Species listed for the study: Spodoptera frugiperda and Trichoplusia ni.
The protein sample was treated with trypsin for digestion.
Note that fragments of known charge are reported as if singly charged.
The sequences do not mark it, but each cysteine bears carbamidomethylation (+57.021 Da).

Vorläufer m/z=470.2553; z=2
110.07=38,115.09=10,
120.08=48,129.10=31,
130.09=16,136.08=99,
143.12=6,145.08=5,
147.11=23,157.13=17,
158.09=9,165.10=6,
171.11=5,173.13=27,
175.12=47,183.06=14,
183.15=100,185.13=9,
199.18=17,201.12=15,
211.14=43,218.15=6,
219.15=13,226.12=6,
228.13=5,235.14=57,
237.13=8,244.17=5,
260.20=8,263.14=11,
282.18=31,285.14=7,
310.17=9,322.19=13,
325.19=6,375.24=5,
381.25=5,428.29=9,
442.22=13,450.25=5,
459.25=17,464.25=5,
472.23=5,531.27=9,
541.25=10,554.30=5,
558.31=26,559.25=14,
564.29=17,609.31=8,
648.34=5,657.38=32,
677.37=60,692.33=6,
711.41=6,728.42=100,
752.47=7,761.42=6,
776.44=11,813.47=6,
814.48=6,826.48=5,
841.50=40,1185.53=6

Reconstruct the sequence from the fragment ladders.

The precursor ion at m/z 470.2553 carries charge 2+, so its neutral mass is 938.496 Da.

In the y series, reading runs from the C-terminus and begins at water plus a proton (19.018):
y1 175.12: +156.10 = R
y2 322.19: +147.07 = F
y3 450.25: +128.06 = Q
y4 564.29: +114.04 = N
y5 677.37: +113.08 = L/I
y6 776.44: +99.07 = V
Subtract the last y ion from the whole peptide (MH+): 163.06 = Y

The sequence assigned to this spectrum is YVLNQFR, and its computed mass is 938.497 Da. The steps do not tell L from I, so the letters chosen there are not shown by the ladders.

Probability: 99%
Peak identities: 120.08: imm(F), 136.08: imm(Y), 158.09: y1-NH3, 175.12: y1, 235.14: a2, 263.14: b2, 322.19: y2, 450.25: y3, 564.29: y4, 677.37: y5, 776.44: y6